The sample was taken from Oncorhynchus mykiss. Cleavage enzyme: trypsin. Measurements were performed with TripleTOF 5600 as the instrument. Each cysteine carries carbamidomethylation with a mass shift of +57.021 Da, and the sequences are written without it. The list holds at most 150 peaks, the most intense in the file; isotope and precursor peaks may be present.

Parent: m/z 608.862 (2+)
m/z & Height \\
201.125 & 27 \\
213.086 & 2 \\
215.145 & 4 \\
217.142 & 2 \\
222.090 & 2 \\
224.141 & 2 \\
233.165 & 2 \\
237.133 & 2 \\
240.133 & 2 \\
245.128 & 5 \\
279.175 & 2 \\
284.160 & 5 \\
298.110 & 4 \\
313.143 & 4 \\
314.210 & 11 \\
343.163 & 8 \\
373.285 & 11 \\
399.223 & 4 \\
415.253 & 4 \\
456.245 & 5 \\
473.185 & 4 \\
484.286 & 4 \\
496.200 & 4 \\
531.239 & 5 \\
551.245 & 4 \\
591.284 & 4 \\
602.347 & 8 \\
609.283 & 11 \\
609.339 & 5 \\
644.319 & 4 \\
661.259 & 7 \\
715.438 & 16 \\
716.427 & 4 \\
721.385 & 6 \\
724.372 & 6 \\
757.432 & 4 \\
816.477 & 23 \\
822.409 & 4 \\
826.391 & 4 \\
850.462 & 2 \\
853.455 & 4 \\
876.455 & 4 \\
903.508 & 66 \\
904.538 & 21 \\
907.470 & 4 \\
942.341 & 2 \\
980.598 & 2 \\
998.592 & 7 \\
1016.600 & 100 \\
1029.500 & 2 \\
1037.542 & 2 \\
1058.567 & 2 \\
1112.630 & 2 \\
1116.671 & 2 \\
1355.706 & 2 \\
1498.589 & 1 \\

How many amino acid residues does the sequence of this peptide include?
Peptide length = 11 residues.

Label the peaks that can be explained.
373.29 y3; 602.35 y5; 715.44 y6; 816.48 y7; 903.51 y8; 1016.60 y9; 201.13 b2; 314.21 b3; 998.59 y9-18; 484.29 b5-18; 343.16 int. IND; 415.25 int. LSTI; 456.25 int. INDL

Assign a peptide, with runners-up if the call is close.
TVLSTINDLLK
Reliability: 99%

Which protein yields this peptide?
Laminin subunit gamma-1 (A0A8C7NVE7), residues 1510 to 1520; the same sequence is also encoded elsewhere (other genes: 4).

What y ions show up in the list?
y3, y5, y6, y7, y8 and y9.

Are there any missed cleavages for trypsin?
No.

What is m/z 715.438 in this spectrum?
That peak, m/z 715.438, is y6: the last 6 residues (INDLLK), charge 1+.